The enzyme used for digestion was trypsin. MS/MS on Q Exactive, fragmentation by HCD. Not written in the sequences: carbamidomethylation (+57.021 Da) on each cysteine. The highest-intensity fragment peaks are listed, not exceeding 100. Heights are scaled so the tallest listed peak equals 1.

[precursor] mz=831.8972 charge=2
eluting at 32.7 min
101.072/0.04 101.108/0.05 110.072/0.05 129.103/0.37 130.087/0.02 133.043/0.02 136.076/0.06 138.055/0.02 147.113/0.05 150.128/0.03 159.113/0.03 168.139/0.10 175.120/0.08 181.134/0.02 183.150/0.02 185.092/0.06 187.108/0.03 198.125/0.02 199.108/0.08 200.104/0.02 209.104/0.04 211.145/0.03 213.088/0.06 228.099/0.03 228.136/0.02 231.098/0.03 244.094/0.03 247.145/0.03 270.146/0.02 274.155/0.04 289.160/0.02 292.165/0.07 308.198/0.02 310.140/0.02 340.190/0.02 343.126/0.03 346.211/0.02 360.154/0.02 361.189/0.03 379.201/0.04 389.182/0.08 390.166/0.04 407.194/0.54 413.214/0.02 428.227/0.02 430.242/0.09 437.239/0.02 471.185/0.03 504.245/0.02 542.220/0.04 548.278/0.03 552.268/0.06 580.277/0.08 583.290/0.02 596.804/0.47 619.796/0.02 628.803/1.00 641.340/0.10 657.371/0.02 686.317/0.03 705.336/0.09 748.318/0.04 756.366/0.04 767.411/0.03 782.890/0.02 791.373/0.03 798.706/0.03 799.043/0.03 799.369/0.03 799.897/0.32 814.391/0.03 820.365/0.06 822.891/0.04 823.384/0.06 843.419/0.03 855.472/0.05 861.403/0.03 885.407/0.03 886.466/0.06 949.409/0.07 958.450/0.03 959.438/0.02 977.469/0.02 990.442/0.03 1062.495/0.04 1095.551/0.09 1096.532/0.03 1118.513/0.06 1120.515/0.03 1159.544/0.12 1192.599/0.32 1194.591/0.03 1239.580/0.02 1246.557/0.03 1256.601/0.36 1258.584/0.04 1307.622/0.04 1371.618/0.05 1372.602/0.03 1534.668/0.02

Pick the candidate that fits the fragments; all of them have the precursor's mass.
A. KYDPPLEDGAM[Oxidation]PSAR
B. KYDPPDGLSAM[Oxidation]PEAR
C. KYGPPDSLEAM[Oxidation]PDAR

(A)
Match counts for b and y ions: 17 for A, 13 for B and 7 for C.

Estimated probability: 99%
Ions assigned:
m/z 101.108: a1
m/z 136.076: imm. Y
m/z 175.120: y1
m/z 183.150: internal PL-CO
m/z 185.092: internal PS
m/z 211.145: internal PL
m/z 213.088: internal DP
m/z 244.094: internal DGA
m/z 274.155: b2-H2O
m/z 292.165: b2
m/z 308.198: internal PPL
m/z 310.140: internal DPP
m/z 340.190: internal PLE
m/z 379.201: a3
m/z 389.182: b3-H2O
m/z 390.166: b3-NH3
m/z 407.194: b3
m/z 413.214: y4-NH3
m/z 430.242: y4
m/z 437.239: internal PPLE
m/z 504.245: b4
m/z 548.278: y11-CH4SO++
m/z 552.268: internal PPLED
m/z 580.277: y11++
m/z 583.290: b5-H2O
m/z 596.804: y12-CH4SO++
m/z 619.796: y12-H2O++
m/z 628.803: y12++
m/z 641.340: y7-CH4SO
m/z 686.317: y13++
m/z 705.336: y7
m/z 756.366: y8-CH4SO
m/z 799.897: parent-CH4SO++
m/z 820.365: y8
m/z 822.891: parent-H2O++
m/z 823.384: parent-NH3++
m/z 843.419: b7
m/z 885.407: y9-CH4SO
m/z 949.409: y9
m/z 958.450: b8
m/z 1062.495: y10
m/z 1095.551: y11-CH4SO
m/z 1159.544: y11
m/z 1192.599: y12-CH4SO
m/z 1239.580: y12-NH3
m/z 1256.601: y12
m/z 1307.622: y13-CH4SO
m/z 1371.618: y13